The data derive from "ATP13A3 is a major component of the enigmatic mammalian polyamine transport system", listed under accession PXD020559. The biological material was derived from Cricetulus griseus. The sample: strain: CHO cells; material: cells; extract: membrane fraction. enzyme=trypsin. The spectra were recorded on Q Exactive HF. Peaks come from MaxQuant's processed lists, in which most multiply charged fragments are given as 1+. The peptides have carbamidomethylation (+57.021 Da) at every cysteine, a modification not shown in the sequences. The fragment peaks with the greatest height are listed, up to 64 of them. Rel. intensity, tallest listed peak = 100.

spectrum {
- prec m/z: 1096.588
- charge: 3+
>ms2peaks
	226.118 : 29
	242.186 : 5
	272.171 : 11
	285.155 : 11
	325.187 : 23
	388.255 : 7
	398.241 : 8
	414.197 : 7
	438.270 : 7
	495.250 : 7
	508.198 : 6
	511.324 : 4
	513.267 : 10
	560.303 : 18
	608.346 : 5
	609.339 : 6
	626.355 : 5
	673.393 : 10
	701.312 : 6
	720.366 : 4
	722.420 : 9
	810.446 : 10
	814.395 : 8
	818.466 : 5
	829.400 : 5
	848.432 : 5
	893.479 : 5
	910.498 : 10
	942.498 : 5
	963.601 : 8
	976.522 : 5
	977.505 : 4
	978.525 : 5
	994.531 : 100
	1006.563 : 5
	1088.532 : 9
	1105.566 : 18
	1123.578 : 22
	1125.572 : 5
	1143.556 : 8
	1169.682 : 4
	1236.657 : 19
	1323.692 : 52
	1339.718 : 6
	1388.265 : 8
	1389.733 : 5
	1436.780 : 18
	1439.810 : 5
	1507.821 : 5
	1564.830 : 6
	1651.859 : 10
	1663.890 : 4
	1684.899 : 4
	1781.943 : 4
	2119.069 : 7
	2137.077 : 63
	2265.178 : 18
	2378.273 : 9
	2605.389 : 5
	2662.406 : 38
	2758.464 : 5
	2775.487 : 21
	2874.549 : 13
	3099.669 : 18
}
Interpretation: TSPQVLGNILKPGTTESGALSLEPSHIGDLQK
Confidence: very high
Mods: none; Molecular formula: C143H239N39O49; Theoretical neutral mass: 3286.7409 Da; Cleavages seen: 19 of 31; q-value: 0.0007; Observed mass: 3286.742 Da; Order not shown by the fragments: T1-S2, P3-Q4, N8-I9, P12-E16, G18-A19, P24-S25, G28-D29, L30-K32
Ions assigned:
- internal PQ, 226.12
- internal LK, 242.19
- internal LGN, 285.16
- internal PQV, 325.19
- y3, 388.26
- internal QVLG, 398.24
- b4, 414.20
- internal PQVL, 438.27
- b5-H2O, 495.25
- b5, 513.27
- y5, 560.30
- b6-H2O, 608.35
- internal PQVLGN, 609.34
- b6, 626.36
- y6, 673.39
- y7, 810.45
- b9-NH3, 893.48
- b9, 910.50
- y9-H2O, 976.52
- y9-NH3, 977.51
- y9, 994.53
- b10-NH3, 1006.56
- y10-H2O, 1105.57
- y10, 1123.58
- y11, 1236.66
- y12, 1323.69
- y13, 1436.78
- y15, 1564.83
- y16, 1651.86
- y21-H2O, 2119.07
- y21, 2137.08
- y22, 2265.18
- y23, 2378.27
- y25, 2605.39
- y26, 2662.41
- y27-NH3, 2758.46
- y27, 2775.49
- y28, 2874.55
- y30, 3099.67